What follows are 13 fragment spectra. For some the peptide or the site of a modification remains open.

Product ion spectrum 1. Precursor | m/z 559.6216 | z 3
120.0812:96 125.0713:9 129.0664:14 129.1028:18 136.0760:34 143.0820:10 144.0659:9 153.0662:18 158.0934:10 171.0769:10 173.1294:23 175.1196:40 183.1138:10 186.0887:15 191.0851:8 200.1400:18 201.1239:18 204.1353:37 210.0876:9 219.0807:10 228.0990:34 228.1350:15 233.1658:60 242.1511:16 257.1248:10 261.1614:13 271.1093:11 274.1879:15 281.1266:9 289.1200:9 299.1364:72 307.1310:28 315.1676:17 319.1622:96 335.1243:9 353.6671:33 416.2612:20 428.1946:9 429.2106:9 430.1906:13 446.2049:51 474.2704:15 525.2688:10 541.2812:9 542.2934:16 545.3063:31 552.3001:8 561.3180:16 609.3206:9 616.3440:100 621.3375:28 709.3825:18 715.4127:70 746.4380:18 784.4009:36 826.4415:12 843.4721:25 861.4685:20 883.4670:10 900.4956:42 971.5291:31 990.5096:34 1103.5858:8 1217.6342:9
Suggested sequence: (+42.01)-AGGAFLM(+15.99)AGQVAEQLR, probability 75%; something unlisted, probability 25%
Peak annotations:
y1 +R: 175.1196
y3 +QL: 416.2612
y4 +E: 545.3063
y5 +A: 616.3440
y6 +V: 715.4127
y7 +Q: 843.4721
y8 +G: 900.4956
y9 +A: 971.5291
b2 +(+42.01)-AG: 171.0769
b3 +G: 228.0990
b4 +A: 299.1364
b5 +F: 446.2049
y1-17: 158.0934
y7-17: 826.4415
y8-17: 883.4670
b2-18: 153.0662
b3-18: 210.0876
b4-18: 281.1266
b5-18: 428.1946
b6-18: 541.2812
a2: 143.0820
int. GA: 129.0664
int. GQ: 186.0887
int. M(+15.99)A-28: 191.0851
int. QV-28: 200.1400
int. M(+15.99)A: 219.0807
int. QV: 228.1350
int. FL-28: 233.1658
int. QL: 242.1511
int. AGQ: 257.1248
int. FL: 261.1614
immonium F: 120.0812

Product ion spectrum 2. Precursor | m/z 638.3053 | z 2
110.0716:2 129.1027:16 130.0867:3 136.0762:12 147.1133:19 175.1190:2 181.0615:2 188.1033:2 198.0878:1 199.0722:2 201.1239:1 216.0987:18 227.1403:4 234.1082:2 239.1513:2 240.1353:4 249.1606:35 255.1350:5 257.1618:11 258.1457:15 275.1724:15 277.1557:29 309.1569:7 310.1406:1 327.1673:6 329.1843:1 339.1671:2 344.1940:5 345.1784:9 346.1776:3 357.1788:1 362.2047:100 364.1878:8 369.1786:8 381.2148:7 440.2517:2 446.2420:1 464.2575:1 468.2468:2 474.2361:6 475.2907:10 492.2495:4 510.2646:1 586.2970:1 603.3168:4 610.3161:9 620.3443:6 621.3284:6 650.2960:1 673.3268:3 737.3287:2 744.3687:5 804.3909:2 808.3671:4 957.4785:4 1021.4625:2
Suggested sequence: (+26.02)-VENVASSSGPM(+15.99)R, probability 35%; something unlisted, probability 65%
Peak annotations:
y1 +R: 175.1190
y6: 650.2960
y7 +S: 737.3287
y8 +A: 808.3671
b2 +(+26.02)-VE: 255.1350
b3 +N: 369.1786
b4 +V: 468.2468
y6-64: 586.2970
y7-64: 673.3268
y8-64: 744.3687
y10-64: 957.4785
a2: 227.1403
a4: 440.2517

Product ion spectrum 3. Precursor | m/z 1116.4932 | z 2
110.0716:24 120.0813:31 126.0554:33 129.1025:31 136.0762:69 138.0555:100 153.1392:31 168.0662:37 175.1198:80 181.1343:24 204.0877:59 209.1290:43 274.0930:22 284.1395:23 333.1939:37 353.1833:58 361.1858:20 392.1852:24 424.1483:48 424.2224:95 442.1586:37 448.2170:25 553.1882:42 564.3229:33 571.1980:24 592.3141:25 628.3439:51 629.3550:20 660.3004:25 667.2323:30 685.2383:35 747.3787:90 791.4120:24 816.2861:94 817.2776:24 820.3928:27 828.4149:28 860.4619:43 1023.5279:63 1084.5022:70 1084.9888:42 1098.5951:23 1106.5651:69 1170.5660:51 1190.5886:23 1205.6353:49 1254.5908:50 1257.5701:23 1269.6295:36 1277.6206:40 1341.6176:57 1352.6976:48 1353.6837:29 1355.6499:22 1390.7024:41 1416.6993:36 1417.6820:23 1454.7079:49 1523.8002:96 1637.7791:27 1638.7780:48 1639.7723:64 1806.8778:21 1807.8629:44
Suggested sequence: EN(-17.03)GGTENMFVM(+15.99)YLGNKDASR, probability 70%; something unlisted, probability 30%
Peak annotations:
y1 +R: 175.1198
y4 +DAS: 448.2170
y7 +GNK: 747.3787
y8 +L: 860.4619
y9 +Y: 1023.5279
y10 +M(+15.99): 1170.5660
y11 +V: 1269.6295
y12 +F: 1416.6993
b5: 442.1586
b6 +E: 571.1980
b7 +N: 685.2383
b8 +M: 816.2861
y10-64: 1106.5651
y11-64: 1205.6353
y12-64: 1352.6976
b5-18: 424.1483
b6-18: 553.1882
b7-18: 667.2323
immonium F: 120.0813
immonium Y: 136.0762

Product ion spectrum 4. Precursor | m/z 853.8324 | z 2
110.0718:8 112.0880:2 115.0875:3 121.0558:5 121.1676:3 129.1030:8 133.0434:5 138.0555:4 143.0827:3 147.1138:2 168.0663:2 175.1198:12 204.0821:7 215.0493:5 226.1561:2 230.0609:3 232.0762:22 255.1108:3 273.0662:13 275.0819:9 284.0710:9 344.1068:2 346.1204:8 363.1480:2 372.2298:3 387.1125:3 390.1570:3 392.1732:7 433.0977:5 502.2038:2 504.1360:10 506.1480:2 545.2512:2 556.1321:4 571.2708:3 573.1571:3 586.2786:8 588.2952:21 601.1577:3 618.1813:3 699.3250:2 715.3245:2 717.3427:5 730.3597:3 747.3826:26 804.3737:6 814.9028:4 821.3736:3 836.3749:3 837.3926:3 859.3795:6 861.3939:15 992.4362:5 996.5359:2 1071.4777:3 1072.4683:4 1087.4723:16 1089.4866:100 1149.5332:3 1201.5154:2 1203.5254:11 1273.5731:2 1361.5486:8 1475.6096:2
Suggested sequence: unidentified

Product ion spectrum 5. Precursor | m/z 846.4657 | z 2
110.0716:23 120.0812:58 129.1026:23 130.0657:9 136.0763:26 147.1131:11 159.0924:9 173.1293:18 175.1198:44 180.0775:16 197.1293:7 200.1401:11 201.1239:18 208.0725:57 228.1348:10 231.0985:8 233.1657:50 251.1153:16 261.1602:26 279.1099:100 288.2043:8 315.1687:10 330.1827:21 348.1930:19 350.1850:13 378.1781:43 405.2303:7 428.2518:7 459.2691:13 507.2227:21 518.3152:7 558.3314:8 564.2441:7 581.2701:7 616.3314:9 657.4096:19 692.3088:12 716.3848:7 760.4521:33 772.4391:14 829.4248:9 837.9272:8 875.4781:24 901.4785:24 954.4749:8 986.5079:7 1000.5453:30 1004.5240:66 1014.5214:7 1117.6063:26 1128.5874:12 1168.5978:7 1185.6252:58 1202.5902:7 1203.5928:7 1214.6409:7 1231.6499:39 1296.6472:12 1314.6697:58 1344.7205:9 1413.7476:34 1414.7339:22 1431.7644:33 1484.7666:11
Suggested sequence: FISLNIEDGK(+57.02)LMVR, probability 75%; something unlisted, probability 25%
Peak annotations:
y1 +R: 175.1198
y3 +MV: 405.2303
y4 +L: 518.3152
y6 +GK(+57.02): 760.4521
y7 +D: 875.4781
y8 +E: 1004.5240
y9 +I: 1117.6063
y10 +N: 1231.6499
y10^2+: 616.3314
y11 +L: 1344.7205
y12 +S: 1431.7644
y12^2+: 716.3848
b2 +FI: 261.1602
b3 +S: 348.1930
y8-18: 986.5079
y12-18: 1413.7476
y12-17: 1414.7339
b3-18: 330.1827
a2: 233.1657
int. IS-28: 173.1293
int. LN-28: 200.1401
int. IS: 201.1239
int. LN: 228.1348
int. SLN: 315.1687
int. ISLN: 428.2518
immonium F: 120.0812

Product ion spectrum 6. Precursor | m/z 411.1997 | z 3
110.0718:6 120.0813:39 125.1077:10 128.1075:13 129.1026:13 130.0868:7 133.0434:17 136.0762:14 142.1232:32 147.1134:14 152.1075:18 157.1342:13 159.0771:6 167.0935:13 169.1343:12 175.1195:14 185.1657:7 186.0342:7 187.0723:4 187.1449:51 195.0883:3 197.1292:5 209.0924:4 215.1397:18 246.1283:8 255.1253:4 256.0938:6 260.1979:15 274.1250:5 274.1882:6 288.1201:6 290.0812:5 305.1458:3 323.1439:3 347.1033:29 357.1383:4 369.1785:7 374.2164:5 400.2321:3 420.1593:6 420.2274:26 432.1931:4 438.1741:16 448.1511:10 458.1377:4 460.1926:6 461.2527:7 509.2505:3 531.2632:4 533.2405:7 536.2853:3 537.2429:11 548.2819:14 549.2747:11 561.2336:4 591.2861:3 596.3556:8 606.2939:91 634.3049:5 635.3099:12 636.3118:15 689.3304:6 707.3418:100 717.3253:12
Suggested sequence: H(+57.02)QDVFSSAQR, probability 40%; (+57.02)-HQDVFSSAQR, probability 30%; something unlisted, probability 30%
The site of the modification is ambiguous.
Peak annotations (first sequence):
y1 +R: 175.1195
y3 +AQ: 374.2164
y4 +S: 461.2527
y5 +S: 548.2819
b2 +H(+57.02)Q: 323.1439
b3 +D: 438.1741
b4 +V: 537.2429
b3-18: 420.1593
a1: 167.0935
a4: 509.2505
immonium H: 110.0718
immonium F: 120.0813

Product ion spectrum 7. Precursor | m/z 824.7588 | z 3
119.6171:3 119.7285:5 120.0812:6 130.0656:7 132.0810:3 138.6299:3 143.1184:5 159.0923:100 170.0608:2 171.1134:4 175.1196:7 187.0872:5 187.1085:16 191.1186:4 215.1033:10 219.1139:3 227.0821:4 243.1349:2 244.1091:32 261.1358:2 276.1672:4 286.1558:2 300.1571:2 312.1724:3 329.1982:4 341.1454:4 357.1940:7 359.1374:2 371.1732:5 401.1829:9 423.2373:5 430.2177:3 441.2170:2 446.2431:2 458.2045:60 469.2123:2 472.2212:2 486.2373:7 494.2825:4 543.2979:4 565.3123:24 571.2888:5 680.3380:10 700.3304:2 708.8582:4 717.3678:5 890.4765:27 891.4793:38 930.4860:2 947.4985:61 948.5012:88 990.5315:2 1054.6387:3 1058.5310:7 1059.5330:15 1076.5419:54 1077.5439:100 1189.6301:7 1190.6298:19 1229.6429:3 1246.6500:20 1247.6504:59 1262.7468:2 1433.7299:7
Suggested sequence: no peptide assigned

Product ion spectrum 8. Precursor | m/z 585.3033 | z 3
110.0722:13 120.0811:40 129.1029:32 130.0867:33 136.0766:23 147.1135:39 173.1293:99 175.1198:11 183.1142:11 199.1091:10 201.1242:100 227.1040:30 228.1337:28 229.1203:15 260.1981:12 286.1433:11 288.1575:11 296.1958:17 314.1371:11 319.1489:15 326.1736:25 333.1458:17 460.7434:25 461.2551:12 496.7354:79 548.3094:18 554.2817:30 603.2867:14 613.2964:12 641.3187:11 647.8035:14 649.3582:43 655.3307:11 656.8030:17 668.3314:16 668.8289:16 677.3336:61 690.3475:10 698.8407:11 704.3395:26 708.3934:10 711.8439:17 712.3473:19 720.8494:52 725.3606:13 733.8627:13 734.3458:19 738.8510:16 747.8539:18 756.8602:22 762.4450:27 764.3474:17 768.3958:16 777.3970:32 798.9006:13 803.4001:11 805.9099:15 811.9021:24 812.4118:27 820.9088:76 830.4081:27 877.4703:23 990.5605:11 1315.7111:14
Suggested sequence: LSLSPEVLDLTSNSLK with a calcium ion in place of two protons (+37.947 Da) (unlocalised), probability 90%
Protein: Laminin subunit alpha-3 (LAMA3, Q16787)
Peak annotations:
y1 +K: 147.1135
y2 +L: 260.1981
y5 +SNS: 548.3094
y6 +T: 649.3582
y7 +L: 762.4450
y8 +D: 877.4703
y9 +L: 990.5605
y12^2+ +PE(+37.95)V: 677.3336
y13^2+ +S: 720.8494
y14^2+ +L: 777.3970
y15^2+ +S: 820.9088
b2 +LS: 201.1242
b7: 764.3474
y1-18: 129.1029
y1-17: 130.0867
y12-18^2+: 668.3314
y12-17^2+: 668.8289
y13-18^2+: 711.8439
y13-17^2+: 712.3473
y14-18^2+: 768.3958
y15-18^2+: 811.9021
b2-18: 183.1142
b3-18: 296.1958
a2: 173.1293
int. LD: 229.1203
int. SLS: 288.1575

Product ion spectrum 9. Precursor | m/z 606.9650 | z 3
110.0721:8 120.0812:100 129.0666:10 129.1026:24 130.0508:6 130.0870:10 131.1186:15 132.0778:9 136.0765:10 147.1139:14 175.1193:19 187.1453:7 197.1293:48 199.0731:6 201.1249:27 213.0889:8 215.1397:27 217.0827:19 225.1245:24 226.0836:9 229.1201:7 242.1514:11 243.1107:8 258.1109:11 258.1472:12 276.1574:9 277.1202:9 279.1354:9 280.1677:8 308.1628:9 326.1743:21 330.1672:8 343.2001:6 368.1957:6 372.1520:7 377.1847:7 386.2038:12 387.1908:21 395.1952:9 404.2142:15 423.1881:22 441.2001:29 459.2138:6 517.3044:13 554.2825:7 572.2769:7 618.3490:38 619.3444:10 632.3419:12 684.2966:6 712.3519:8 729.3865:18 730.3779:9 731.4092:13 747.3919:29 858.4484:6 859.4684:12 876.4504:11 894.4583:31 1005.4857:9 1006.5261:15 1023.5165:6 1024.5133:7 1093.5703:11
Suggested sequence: ELT(-18.01)DLNQEFETLQEK, probability 55%; E(-18.01)LTDLNQEFETLQEK, probability 15%; ELTD(-18.01)LNQEFETLQEK, probability 10%; something unlisted, probability 20%
The site of the modification is ambiguous.
Protein: Laminin subunit alpha-3 (LAMA3, Q16787)
Peak annotations (first sequence):
y1 +K: 147.1139
y2 +E: 276.1574
y3 +Q: 404.2142
y4 +L: 517.3044
y5 +T: 618.3490
y6 +E: 747.3919
y7 +F: 894.4583
y8 +E: 1023.5165
b3 +ELT(-18.01): 326.1743
b4 +D: 441.2001
b5 +L: 554.2825
y1-18: 129.1026
y1-17: 130.0870
y2-18: 258.1472
y3-18: 386.2038
y3-17: 387.1908
y6-18: 729.3865
y6-17: 730.3779
y7-18: 876.4504
y8-18: 1005.4857
b2-18: 225.1245
b3-18: 308.1628
b4-18: 423.1881
a2: 215.1397
int. LT(-18.01): 197.1293
int. T(-18.01)D: 199.0731
int. DL-28: 201.1249
int. DL: 229.1201
int. LQ: 242.1514
int. NQ: 243.1107
int. QE: 258.1109
int. EF: 277.1202
int. TLQ: 343.2001
int. NQE: 372.1520
immonium F: 120.0812
y8 iso1: 1024.5133

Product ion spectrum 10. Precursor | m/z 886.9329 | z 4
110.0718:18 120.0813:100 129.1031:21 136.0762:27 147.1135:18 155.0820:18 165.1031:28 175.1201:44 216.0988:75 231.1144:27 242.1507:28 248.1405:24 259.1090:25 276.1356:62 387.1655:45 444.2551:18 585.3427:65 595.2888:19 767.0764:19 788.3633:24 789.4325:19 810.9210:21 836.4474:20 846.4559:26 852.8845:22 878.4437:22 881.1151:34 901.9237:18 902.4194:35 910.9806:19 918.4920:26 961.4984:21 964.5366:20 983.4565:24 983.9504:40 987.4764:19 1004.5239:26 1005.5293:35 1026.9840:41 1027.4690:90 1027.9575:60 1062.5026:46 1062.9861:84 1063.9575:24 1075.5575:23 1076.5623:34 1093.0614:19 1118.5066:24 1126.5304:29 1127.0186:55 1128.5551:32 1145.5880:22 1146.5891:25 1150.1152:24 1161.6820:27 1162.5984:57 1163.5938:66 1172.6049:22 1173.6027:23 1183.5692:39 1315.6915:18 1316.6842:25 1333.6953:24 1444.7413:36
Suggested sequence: VPFLQPPGQSQLQASYVEFRPSQ(+0.98)GC(+57.02)SPGYYR, probability 75%; something unlisted, probability 25%
Peak annotations:
y1 +R: 175.1201
y13^2+: 788.3633
y14^2+ +E: 852.8845
y15^2+ +V: 902.4194
y16^2+ +Y: 983.9504
y17^2+ +S: 1027.4690
y18^2+ +A: 1062.9861
y19^2+ +Q: 1127.0186
y20^2+ +L: 1183.5692
y26^3+: 987.4764
b5: 585.3427
b9: 964.5366
y19-17^2+: 1118.5066
b11-17: 1162.5984
int. PPGQSQ: 595.2888
immonium F: 120.0813
immonium Y: 136.0762
b11-17 iso1: 1163.5938

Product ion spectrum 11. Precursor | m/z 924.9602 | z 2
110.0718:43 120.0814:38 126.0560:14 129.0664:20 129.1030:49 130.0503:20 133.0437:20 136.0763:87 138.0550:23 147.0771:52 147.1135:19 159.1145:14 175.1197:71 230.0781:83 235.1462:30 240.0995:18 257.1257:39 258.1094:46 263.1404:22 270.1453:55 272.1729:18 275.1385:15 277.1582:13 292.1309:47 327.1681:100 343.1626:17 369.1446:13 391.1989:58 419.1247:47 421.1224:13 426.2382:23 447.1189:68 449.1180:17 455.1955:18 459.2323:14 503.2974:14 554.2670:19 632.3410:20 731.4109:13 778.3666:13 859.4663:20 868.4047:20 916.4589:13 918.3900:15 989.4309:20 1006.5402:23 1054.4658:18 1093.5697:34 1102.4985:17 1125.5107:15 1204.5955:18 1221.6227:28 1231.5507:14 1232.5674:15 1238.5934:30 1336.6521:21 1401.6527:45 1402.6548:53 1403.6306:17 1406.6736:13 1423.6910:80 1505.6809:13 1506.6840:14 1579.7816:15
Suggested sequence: (+27.99)-LQGVSDQSFQVEEAKR, probability 90%
Molecular formula: C78H125N23O29
Bond coverage: 12 of 15
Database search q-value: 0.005
Protein: Laminin subunit gamma-2 (LAMC2, Q13753)
Peak annotations:
y1 +R: 175.1197
y4 +EAK: 503.2974
y5 +E: 632.3410
y6 +V: 731.4109
y7 +Q: 859.4663
y8 +F: 1006.5402
y9 +S: 1093.5697
y10 +Q: 1221.6227
y11 +D: 1336.6521
y12 +S: 1423.6910
y14 +GV: 1579.7816
b2 +(+27.99)-LQ: 270.1453
b3 +G: 327.1681
b4 +V: 426.2382
y10-17: 1204.5955
y12-17: 1406.6736
precursor-17^2+: 916.4589
immonium F: 120.0814

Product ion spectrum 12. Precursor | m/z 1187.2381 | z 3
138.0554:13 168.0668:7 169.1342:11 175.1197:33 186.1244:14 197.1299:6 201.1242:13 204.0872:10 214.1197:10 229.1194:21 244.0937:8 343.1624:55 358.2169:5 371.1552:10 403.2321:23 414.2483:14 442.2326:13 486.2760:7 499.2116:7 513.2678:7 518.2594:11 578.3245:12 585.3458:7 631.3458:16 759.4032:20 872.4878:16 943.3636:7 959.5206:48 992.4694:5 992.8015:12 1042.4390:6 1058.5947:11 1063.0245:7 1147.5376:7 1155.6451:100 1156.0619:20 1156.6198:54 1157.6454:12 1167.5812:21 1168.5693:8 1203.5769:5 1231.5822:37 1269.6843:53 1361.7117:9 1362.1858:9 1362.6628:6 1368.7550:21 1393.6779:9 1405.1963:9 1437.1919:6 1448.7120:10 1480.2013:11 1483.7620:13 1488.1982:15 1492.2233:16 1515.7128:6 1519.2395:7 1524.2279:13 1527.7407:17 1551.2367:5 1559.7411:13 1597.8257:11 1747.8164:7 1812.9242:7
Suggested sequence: VENVASSSGPM(+15.99)RW(+15.99)WQSQNDVNPVSLQLDLDR, probability 25%; VENVASSSGPM(+15.99)RWW(+15.99)QSQNDVNPVSLQLDLDR, probability 25%; VENVASSSGPMRW(+15.99)W(+15.99)QSQNDVNPVSLQLDLDR, probability 10%; something unlisted, probability 40%
The site of the modification is ambiguous.
Peak annotations (first sequence):
y1 +R: 175.1197
y3 +LD: 403.2321
y4 +D: 518.2594
y5 +L: 631.3458
y6 +Q: 759.4032
y7 +L: 872.4878
y8 +S: 959.5206
y9 +V: 1058.5947
y10 +P: 1155.6451
y10^2+: 578.3245
y11 +N: 1269.6843
y12 +V: 1368.7550
y14 +ND: 1597.8257
y16 +SQ: 1812.9242
y23^2+: 1393.6779
y24^2+ +S: 1437.1919
y26^2+ +SS: 1524.2279
y27^2+ +A: 1559.7411
b2 +VE: 229.1194
b3 +N: 343.1624
b4 +V: 442.2326
b5 +A: 513.2678
b12: 1231.5822
y19-18^2+: 1156.0619
y24-64^2+: 1405.1963
y26-64^2+: 1492.2233
y26-17^2+: 1515.7128
y27-64^2+: 1527.7407
y27-17^2+: 1551.2367
b12-64: 1167.5812
a2: 201.1242
a12: 1203.5769
int. PV-28: 169.1342
int. NV-28: 186.1244
int. PV: 197.1299
int. NV: 214.1197
int. EN: 244.0937

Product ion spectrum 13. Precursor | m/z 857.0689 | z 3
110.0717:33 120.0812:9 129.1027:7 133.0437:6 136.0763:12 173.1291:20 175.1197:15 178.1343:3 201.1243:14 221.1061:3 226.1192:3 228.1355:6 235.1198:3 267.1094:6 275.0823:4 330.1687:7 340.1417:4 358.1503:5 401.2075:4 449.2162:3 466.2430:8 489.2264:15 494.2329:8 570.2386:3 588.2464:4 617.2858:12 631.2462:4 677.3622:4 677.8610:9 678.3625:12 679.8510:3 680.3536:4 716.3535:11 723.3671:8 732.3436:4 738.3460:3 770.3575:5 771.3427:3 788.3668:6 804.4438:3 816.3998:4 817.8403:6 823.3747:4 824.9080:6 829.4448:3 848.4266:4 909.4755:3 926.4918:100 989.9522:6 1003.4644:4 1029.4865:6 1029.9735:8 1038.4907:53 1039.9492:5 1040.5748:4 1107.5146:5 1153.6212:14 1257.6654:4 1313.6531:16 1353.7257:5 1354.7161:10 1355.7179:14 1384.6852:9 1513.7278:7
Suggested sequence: LNEHPSNNW(+31.99)SPQLSYFEYRR, probability 30%; something unlisted, probability 70%
Peak annotations:
y1 +R: 175.1197
y10^2+: 679.8510
y11^2+ +S: 723.3671
y15^2+: 989.9522
y16^2+ +P: 1038.4907
y17^3+ +H: 738.3460
b2 +LN: 228.1355
b4 +EH: 494.2329
y7-17: 1003.4644
y16-18^2+: 1029.4865
y16-17^2+: 1029.9735
a4: 466.2430
int. EYR: 449.2162
int. PSNNW(+31.99): 631.2462
immonium H: 110.0717
immonium F: 120.0812
immonium Y: 136.0763
y10^2+ iso1: 680.3536

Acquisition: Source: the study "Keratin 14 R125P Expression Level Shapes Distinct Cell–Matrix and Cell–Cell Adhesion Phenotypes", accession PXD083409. Sample: Homo sapiens. The sample: material: integrin adhesion complexes from keratinocytes; time: 72 h culture; extract: DTBP-crosslinked integrin adhesion complex isolation, in-gel trypsin digestion. Proteins were digested with trypsin. The mass spectrometer used for acquisition was Q Exactive HF.